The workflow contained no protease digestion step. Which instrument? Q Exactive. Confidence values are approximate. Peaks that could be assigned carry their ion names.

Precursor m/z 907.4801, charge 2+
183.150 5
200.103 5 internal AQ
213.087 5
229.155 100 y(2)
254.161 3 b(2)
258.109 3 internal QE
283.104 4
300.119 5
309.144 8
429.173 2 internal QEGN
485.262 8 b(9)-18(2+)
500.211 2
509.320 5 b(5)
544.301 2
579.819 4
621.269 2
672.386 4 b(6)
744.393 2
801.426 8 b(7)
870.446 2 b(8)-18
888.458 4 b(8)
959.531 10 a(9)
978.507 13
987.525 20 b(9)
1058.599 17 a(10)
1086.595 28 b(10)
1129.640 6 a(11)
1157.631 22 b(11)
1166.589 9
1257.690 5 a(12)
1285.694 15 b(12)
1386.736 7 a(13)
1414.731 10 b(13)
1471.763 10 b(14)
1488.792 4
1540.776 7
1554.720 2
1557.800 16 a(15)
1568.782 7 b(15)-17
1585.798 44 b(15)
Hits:
1. RPALAYESVVAQEGNPI (prob. 0.99)
Modifications: none; Calculated monoisotopic mass: 1812.9370 Da; Explained intensity: 83%; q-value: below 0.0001; Measured neutral mass: 1812.946 Da